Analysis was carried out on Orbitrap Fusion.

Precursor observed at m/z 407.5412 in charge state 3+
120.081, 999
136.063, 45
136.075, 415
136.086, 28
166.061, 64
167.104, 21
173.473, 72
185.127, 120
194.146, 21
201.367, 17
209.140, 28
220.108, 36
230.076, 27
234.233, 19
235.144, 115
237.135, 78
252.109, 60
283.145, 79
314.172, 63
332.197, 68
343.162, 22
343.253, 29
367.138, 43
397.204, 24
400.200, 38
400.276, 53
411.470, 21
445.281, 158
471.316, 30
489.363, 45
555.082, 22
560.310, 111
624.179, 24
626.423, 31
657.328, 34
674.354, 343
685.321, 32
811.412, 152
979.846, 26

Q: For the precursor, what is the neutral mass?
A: 1219.602 Da, which is the difference m/z − 1.00728 multiplied by 3.

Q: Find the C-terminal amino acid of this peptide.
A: R, arginine.

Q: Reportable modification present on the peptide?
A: Yes. Modification list: a heavy SILAC label on R9.

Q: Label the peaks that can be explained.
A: 185.127 y1 +R(+10.01) | 332.197 y2 +F | 445.281 y3 +I | 560.310 y4 +D | 674.354 y5 +N | 811.412 y6 +H | 657.328 y5-17 | 397.204 y6-18(2+) | 283.145 a2 | 209.140 int VH-28 | 230.076 int ND | 237.135 int VH | 252.109 int HN | 343.162 int NDI | 367.138 int HND | 400.200 int YVH | 120.081 immonium F | 136.075 immonium Y

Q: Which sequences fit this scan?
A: FYVHNDIFR(+10.01)
P(correct): 0.99
Alternatives: none found